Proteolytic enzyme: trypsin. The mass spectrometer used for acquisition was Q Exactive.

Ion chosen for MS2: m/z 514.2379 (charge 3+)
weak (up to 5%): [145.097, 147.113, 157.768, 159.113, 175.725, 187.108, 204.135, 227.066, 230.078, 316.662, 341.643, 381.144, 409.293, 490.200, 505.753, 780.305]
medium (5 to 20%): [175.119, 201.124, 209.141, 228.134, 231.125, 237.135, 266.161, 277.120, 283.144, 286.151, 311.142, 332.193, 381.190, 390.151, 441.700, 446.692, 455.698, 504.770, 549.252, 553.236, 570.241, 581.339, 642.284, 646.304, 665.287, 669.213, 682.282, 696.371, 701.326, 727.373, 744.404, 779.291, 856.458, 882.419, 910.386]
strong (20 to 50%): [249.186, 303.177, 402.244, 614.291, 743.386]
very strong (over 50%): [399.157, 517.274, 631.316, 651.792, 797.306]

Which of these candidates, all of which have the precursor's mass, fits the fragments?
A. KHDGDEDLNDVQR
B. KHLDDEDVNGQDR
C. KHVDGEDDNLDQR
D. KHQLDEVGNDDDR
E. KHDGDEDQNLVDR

Option A, KHDGDEDLNDVQR. Matched b and y ions per candidate: 16 for A, 2 for B, 3 for C, 2 for D and 10 for E.

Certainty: firm
Peak labels:
y1	175.119
internal LN	228.134
internal ND	230.078
b2	266.161
b5++	277.120
y2-NH3	286.151
y2	303.177
b6++	341.643
b3	381.190
b7-H2O++	390.151
b7++	399.157
y3	402.244
b8-H2O++	446.692
b8++	455.698
y4	517.274
b5	553.236
y5-NH3	614.291
y5	631.316
b6	682.282
y6-NH3	727.373
y6	744.404
b7-H2O	779.291
b7	797.306
b8	910.386